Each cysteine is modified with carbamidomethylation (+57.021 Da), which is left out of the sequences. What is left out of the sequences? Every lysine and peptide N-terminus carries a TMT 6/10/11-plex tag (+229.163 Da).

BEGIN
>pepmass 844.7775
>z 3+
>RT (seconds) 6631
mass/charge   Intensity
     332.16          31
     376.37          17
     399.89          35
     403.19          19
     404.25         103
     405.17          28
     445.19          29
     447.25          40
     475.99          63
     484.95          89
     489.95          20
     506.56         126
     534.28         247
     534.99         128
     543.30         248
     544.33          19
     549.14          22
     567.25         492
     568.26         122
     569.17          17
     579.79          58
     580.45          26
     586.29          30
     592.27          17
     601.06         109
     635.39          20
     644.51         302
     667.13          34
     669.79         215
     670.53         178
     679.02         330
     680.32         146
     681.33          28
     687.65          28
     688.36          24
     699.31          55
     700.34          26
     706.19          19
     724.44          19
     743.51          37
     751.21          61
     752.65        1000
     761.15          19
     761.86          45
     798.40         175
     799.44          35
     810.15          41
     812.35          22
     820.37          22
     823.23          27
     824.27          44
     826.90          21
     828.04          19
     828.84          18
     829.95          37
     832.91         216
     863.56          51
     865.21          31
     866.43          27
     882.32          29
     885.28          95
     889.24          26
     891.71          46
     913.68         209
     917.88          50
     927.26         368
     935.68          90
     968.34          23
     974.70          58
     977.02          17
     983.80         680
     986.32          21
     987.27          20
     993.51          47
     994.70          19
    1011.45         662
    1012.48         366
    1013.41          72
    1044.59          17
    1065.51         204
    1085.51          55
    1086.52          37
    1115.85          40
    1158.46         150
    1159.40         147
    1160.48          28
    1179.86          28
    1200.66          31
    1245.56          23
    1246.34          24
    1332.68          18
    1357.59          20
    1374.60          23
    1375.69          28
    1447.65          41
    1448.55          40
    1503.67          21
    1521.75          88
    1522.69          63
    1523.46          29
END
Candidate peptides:
1. EVQIVSTVDSSFPYAIYTQR - 99%
PTMs: only the fixed ones | Molecular formula: C112[13C]4H179N26[15N]O36 | Mass error: -0.2 ppm | Share of listed intensity explained: 64% | Bond coverage: 12 of 19 | From protein: Immunoglobulin superfamily member 3 (Igsf3, Q6ZQA6) | Organism: Mus musculus
Peak assignments: b12-H2O^2+ (752.65), b16^2+ (983.80), y8 (1011.45), y4 (567.25), b15^2+ (927.26), y8 iso1 (1012.48), b11-H2O^2+ (679.02), b10^2+ (644.51), b8^2+ (543.30), b17^2+ (1065.51), b5 (798.40), y9 (1158.46), y5 (680.32), b9^2+ (601.06), y3 (404.25), b12 (1521.75), b12 iso1 (1522.69), y9^2+ (579.79), b4 (699.31), b8 (1085.51), y8-H2O (993.51), y14^2+ (824.27), y12 (1447.65), y12 iso1 (1448.55), b8 iso1 (1086.52), b5 iso1 (799.44), b9 (1200.66), b3 (586.29), y3 iso1 (405.17), b4 iso1 (700.34), y10 (1245.56), b11 (1374.60), y8-H2O iso1 (994.70), y11 (1332.68)

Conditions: Origin (species): Mus musculus. Digested with trypsin. Fragmentation | CID. Fragment masses are of low resolution, good to about 0.5 m/z.